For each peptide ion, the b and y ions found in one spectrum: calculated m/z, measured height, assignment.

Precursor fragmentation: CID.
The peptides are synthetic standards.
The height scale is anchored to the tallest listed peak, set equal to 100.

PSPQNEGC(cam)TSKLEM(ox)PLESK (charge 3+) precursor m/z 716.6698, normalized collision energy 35
234.145 / 23 "y2", 282.145 / 1 "b3", 287.166 / 1 "y5²⁺", 363.187 / 5 "y3", 410.203 / 8 "b4"
425.205 / 1 "y7²⁺", 476.271 / 1 "y4", 481.747 / 7 "y8²⁺", 524.246 / 10 "b5", 545.794 / 7 "y9²⁺"
573.324 / 30 "y5", 589.310 / 8 "y10²⁺", 593.761 / 3 "b11²⁺", 639.834 / 10 "y11²⁺", 653.289 / 17 "b6"
720.360 / 8 "y6", 748.360 / 57 "y13²⁺", 788.343 / 15 "b14²⁺", 812.881 / 26 "y14²⁺", 836.869 / 3 "b15²⁺"
849.402 / 24 "y7", 869.903 / 100 "y15²⁺", 870.341 / 100 "b8", 933.932 / 11 "y16²⁺", 957.932 / 61 "b17²⁺"
962.486 / 24 "y8", 971.389 / 3 "b9", 1001.448 / 8 "b18²⁺", 1058.421 / 3 "b10", 1090.581 / 3 "y9"
1177.613 / 2 "y10", 1186.516 / 6 "b11", 1278.661 / 1 "y11", 1299.600 / 1 "b12", 1428.642 / 1 "b13"
1438.692 / 1 "y12", 1495.713 / 1 "y13", 1575.678 / 1 "b14", 1738.799 / 1 "y15"

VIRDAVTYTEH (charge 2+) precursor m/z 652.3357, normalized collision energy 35
213.160 / 1 "b2", 278.166 / 1 "b5²⁺", 285.119 / 8 "y2", 369.261 / 4 "b3", 375.177 / 1 "y6²⁺"
378.224 / 1 "b7²⁺", 386.167 / 15 "y3", 459.756 / 1 "b8²⁺", 468.209 / 1 "y8²⁺", 484.288 / 9 "b4"
510.280 / 3 "b9²⁺", 546.259 / 3 "y9²⁺", 549.230 / 10 "y4", 555.325 / 9 "b5", 574.801 / 2 "b10²⁺"
602.801 / 2 "y10²⁺", 650.278 / 1 "y5", 654.393 / 1 "b6", 749.346 / 3 "y6", 755.441 / 16 "b7"
820.384 / 6 "y7", 918.504 / 27 "b8", 935.411 / 5 "y8", 1019.552 / 22 "b9", 1091.512 / 1 "y9"
1148.595 / 100 "b10"

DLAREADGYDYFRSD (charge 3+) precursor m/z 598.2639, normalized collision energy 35
189.093 / 1 "y3²⁺", 221.077 / 9 "y2", 229.118 / 7 "b2", 293.153 / 1 "b5²⁺", 300.155 / 2 "b3"
328.672 / 2 "b6²⁺", 344.158 / 20 "y5²⁺", 377.178 / 26 "y3", 386.185 / 3 "b7²⁺", 401.672 / 18 "y6²⁺"
414.696 / 6 "b8²⁺", 456.257 / 8 "b4", 483.204 / 22 "y7²⁺", 496.228 / 42 "b9²⁺", 511.714 / 18 "y8²⁺"
524.246 / 100 "y4", 553.741 / 67 "b10²⁺", 569.228 / 12 "y9²⁺", 604.746 / 1 "y10²⁺", 635.273 / 57 "b11²⁺"
656.336 / 12 "b6", 669.268 / 4 "y11²⁺", 687.310 / 62 "y5", 708.807 / 22 "b12²⁺", 747.318 / 7 "y12²⁺"
771.363 / 18 "b7", 782.837 / 29 "y13²⁺", 786.857 / 62 "b13²⁺", 802.337 / 71 "y6", 828.385 / 18 "b8"
830.374 / 32 "b14²⁺", 839.379 / 3 "y14²⁺", 965.400 / 7 "y7", 991.448 / 13 "b9", 1022.421 / 2 "y8"
1106.475 / 18 "b10", 1137.448 / 2 "y9", 1208.485 / 1 "y10", 1269.538 / 1 "b11"

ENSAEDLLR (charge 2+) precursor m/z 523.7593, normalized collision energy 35
175.119 / 41 "y1", 244.093 / 8 "b2", 288.203 / 66 "y2", 323.182 / 1 "y5²⁺", 331.125 / 2 "b3"
401.287 / 27 "y3", 402.162 / 26 "b4", 402.217 / 26 "y7²⁺", 459.238 / 2 "y8²⁺", 516.314 / 100 "y4"
531.205 / 1 "b5", 645.357 / 85 "y5", 646.231 / 33 "b6", 716.394 / 21 "y6", 759.316 / 2 "b7"
803.426 / 29 "y7", 872.400 / 3 "b8", 917.469 / 1 "y8"